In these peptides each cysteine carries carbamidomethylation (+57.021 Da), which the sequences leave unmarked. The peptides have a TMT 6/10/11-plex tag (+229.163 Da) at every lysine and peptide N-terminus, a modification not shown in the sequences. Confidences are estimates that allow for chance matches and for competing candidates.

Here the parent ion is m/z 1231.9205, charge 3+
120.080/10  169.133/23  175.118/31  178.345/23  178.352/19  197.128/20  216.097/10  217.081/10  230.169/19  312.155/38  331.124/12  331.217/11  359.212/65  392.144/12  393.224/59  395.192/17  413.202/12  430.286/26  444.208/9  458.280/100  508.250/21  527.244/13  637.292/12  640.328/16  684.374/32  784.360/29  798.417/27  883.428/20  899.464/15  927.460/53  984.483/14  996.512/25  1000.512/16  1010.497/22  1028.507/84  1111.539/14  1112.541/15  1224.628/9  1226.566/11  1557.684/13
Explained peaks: 175.118 y1 +R | 393.224 y3 +FA | 508.250 y4 +D | 637.292 y5 +E | 784.360 y6 +F | 883.428 y7 +V | 996.512 y8 +I | 1111.539 y9 +D | 1226.566 y10 +D | 359.212 b1 +E | 458.280 b2 +V | 684.374 b4 +PE | 798.417 b5 +N | 927.460 b6 +E | 1028.507 b7 +T | 1224.628 b9 +PV | 1010.497 b7-H2O | 331.217 a1 | 430.286 a2 | 899.464 a6 | 1000.512 a7 | 169.133 internal-VP-CO | 197.128 internal-VP | 216.097 internal-TN | 217.081 internal-DT | 312.155 internal-PVD | 331.124 internal-DTN | 392.144 internal-FED | 413.202 internal-TPVD | 444.208 internal-DTNL | 527.244 internal-PVDTN | 640.328 internal-PVDTNL | 120.080 F immonium | 230.169 whole tag | 1112.541 y9 13C
First choice: EVPENETPVDTNLIELDTNDDDIVFEDFAR, 0.99
Elemental formula: C157[13C]4H246N37[15N]O61; Calculated monoisotopic mass: 3692.7420 Da; Mass error: -0.6 ppm; Bond coverage: 16 of 29; Protein match: Beta-arrestin-1 (ARRB1, P49407); Species: Homo sapiens

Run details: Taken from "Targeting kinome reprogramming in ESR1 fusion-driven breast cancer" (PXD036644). The study's record names Homo sapiens and Mus musculus. The sample: material: patient-derived xenograft tumor; clinical group: ER-positive breast cancer; fraction: 04. Proteolysis was carried out with trypsin. Which instrument and fragmentation? LTQ Orbitrap and HCD.